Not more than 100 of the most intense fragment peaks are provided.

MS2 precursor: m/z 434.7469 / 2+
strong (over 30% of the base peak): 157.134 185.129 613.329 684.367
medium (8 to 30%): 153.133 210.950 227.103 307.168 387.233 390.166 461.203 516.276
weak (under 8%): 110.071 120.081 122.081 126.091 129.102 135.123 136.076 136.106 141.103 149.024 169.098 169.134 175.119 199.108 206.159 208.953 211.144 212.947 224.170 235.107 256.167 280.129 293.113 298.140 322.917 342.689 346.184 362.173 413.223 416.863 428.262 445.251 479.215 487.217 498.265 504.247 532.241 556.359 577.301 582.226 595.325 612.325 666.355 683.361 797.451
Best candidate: ALAPEYAK(+6.02) (99%)
Calculated monoisotopic mass: 867.4797 Da
Mass error: -0.6 ppm
Explained intensity: 85%
Protein match: Protein disulfide-isomerase (P4hb, P09103)
Residues: 60-67
Taxon: Mus musculus
Residues whose order the peaks leave open: none
Matched peaks: 153.13 [y1], 224.17 [y2], 387.23 [y3], 516.28 [y4], 613.33 [y5], 307.17 [y5^2+], 684.37 [y6], 342.69 [y6^2+], 797.45 [y7], 185.13 [b2], 256.17 [b3], 135.12 [y1-H2O], 136.11 [y1-NH3], 206.16 [y2-H2O], 498.27 [y4-H2O], 666.36 [y6-H2O], 157.13 [a2], 141.10 [internal AP-CO], 169.10 [internal AP], 199.11 [internal PE-CO], 227.10 [internal PE], 235.11 [internal YA], 280.13 [internal APE-H2O], 293.11 [internal EY], 298.14 [internal APE], 390.17 [internal PEY], 461.20 [internal APEY], 136.08 [Imm-Y]

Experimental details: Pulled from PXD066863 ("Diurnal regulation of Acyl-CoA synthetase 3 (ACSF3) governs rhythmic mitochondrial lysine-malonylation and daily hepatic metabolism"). Sample organism: Mus musculus. The sample: material: liver; genotype: Acsf3 knockdown (sh-Acsf3); time: 21 hour; extract: anti-malonyl-lysine antibody enrichment; spike-in: heavy SILAC liver reference mix. Enzyme used for proteolysis: trypsin. Peptides were fragmented with HCD and the spectra were recorded on Orbitrap Exploris 480.